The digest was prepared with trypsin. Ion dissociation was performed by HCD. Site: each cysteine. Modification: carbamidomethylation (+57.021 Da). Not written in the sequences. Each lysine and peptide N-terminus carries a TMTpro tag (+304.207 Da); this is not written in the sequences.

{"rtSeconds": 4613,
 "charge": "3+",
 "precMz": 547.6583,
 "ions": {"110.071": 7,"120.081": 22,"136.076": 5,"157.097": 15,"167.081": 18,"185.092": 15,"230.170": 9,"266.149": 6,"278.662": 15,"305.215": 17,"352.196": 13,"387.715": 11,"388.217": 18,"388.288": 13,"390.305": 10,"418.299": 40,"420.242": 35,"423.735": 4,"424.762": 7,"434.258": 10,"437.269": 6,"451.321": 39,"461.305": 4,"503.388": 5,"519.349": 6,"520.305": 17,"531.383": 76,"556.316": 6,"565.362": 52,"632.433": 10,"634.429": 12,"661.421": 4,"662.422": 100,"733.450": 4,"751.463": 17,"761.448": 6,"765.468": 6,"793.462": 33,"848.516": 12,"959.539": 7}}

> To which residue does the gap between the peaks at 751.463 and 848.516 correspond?
They sit 97.053 apart, and that matches proline (P) (residue mass 97.053).

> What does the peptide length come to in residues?
It has 9 residues.

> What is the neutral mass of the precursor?
1639.953 Da, the result of (m/z minus 1.00728) times 3.

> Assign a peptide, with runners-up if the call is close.
LLMMPSVNK (90%)

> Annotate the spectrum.
  451.321 y1
  565.362 y2
  751.463 y4
  848.516 y5
  424.762 y5^2
  418.299 b1
  531.383 b2
  662.422 b3
  793.462 b4
  733.450 y4-18
  959.539 b6-18
  390.305 a1
  503.388 a2
  634.429 a3
  765.468 a4
  157.097 PS-28 internal
  167.081 PS-18 internal
  185.092 PS internal
  305.215 tag ion

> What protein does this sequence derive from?
Mastermind-like protein 1 (MAML1, Q92585), residues 464 to 472.

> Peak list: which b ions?
b1, b2, b3 and b4.